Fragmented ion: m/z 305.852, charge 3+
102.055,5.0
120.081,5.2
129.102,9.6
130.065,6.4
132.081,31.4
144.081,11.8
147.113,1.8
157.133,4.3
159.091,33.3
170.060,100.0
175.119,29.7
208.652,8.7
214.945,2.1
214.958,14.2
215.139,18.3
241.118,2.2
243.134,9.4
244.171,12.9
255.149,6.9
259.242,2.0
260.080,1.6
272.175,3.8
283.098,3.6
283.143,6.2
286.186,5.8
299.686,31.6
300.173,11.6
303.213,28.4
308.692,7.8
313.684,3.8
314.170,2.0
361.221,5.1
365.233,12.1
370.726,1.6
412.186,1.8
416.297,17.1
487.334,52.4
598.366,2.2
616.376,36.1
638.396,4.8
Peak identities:
175.119,y(1)
303.213,y(2)
416.297,y(3)
208.652,y(3)(2+)
487.334,y(4)
244.171,y(4)(2+)
616.376,y(5)
308.692,y(5)(2+)
365.233,y(6)(2+)
300.173,b(2)
286.186,y(2)-NH3
598.366,y(5)-H2O
299.686,y(5)-H2O(2+)
272.175,a(2)
215.139,internal-IE-CO
243.134,internal-IE
314.170,internal-IEA
102.055,immonium E
159.091,immonium W
Interpretation: WIEALKR
Estimated probability: 99%
Runners-up: -
Elemental formula: C43H70N12O10 | Calculated mass: 914.5338 Da | Neutral mass: 914.534 Da

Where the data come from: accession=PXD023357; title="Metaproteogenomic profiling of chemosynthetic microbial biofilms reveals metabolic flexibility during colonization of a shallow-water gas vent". Conditions of this sample: organism: microbial mat metagenome (Epsilon- and Gammaproteobacteria); material: filamentous microbial biofilm; setting: shallow-water marine gas vent, about 3 m depth; extract: total protein, Laemmli buffer and urea, in-gel trypsin digest; method: label-free nanoLC-MS/MS, C18, Q Exactive HF, data-dependent acquisition. The protease here was trypsin.